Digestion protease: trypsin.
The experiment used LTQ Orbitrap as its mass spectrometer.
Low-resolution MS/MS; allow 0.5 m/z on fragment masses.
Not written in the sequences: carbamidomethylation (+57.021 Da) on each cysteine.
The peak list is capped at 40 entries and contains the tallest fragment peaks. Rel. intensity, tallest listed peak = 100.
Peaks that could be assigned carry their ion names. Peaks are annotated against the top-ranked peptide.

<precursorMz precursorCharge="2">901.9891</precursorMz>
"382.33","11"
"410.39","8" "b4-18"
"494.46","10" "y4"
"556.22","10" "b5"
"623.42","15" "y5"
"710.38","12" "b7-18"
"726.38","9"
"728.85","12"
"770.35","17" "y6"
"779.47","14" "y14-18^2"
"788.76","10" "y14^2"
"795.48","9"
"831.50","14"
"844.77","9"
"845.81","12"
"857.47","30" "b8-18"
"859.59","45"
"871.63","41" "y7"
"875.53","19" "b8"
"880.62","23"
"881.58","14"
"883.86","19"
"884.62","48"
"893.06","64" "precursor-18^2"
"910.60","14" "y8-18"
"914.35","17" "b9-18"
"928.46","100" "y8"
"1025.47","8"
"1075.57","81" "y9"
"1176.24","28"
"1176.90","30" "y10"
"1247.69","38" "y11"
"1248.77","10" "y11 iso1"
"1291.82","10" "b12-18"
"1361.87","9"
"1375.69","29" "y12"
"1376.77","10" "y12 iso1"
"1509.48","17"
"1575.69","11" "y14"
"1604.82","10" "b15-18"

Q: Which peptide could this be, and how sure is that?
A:
#1 VQSLQATFGTFESLLR(+6.02) (confidence 99%)

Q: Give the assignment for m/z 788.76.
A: The signal at m/z 788.76 is annotated y14^2: the last 14 residues (SLQATFGTFESLLR), charge 2+.

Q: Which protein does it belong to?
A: Cytoskeleton-associated protein 4 (Ckap4, Q8BMK4), residues 141 to 156.